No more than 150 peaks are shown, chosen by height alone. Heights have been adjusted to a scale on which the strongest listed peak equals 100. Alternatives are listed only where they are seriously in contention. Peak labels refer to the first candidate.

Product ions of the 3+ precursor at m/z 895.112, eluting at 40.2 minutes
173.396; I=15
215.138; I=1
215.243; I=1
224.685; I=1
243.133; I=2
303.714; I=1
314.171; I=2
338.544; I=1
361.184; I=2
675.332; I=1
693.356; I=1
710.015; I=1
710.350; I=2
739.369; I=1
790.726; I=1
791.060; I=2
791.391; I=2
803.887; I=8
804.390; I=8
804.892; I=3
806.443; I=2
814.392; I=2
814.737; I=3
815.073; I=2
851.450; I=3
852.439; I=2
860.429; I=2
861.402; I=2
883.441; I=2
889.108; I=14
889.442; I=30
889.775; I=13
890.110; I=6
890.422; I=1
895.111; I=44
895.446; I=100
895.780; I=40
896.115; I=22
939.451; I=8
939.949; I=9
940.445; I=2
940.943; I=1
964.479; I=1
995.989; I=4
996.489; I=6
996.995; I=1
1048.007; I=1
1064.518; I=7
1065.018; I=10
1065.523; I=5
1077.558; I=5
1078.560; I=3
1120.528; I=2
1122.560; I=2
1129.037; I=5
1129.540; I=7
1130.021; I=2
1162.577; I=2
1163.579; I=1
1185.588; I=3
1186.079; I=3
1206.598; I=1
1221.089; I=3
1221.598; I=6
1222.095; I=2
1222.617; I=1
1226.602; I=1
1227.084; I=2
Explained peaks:
y_3 361.184
y_8 964.479
y_13++ 803.887
y_14++ 861.402
y_16++ 939.451
y_17++ 995.989
y_18++ 1064.518
y_19++ 1129.037
y_20++ 1185.588
y_20+++ 790.726
y_21++ 1221.089
b_2 243.133
b_3 314.171
b_6 693.356
b_7 806.443
b_10 1077.558
b_11 1206.598
b_13++ 739.369
b_15++ 860.429
b_18++ 1048.007
b_21++ 1226.602
y_19-NH3++ 1120.528
a_2 215.138
parent-H2O+++ 889.108
parent-NH3+++ 889.442
parent+++ 895.111
y_20+++ iso1 791.060
y_20+++ iso2 791.391
y_13++ iso1 804.390
y_13++ iso2 804.892
parent-NH3+++ iso1 889.775
parent-NH3+++ iso2 890.110
parent+++ iso1 895.446
parent+++ iso2 895.780
parent+++ iso3 896.115
y_16++ iso1 939.949
y_16++ iso2 940.445
y_16++ iso3 940.943
y_17++ iso1 996.489
y_17++ iso2 996.995
y_18++ iso1 1065.018
y_18++ iso2 1065.523
b_10 iso1 1078.560
y_19++ iso1 1129.540
y_20++ iso1 1186.079
y_21++ iso1 1221.598
y_21++ iso2 1222.095
Peptide candidates:
* ELALEHLGVDERDIEFEVLDEGR (99%)
Monoisotopic mass: 2682.3137 Da
Bonds covered: 14 of 22
Protein: RNA-binding protein KhpB (khpB, A0A0D8FT43)
Taxon: Ferrimicrobium acidiphilum
Precursor neutral mass: 2682.314 Da
Residues the ladder does not order: E1-L2, G8-V9, R12-D13, I14-E15, F16-V18, L19-D20, G22-R23

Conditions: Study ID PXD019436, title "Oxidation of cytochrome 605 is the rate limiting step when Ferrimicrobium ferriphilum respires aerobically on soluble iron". The sample material stems from Ferrimicrobium acidiphilum DSM 19497. Experimental condition: run type: fraction series; strain: DSM 19497; material: cells; fraction: basic reverse phase fraction 07. Proteolytic enzyme: trypsin. How were the spectra acquired? On Orbitrap Fusion, using HCD.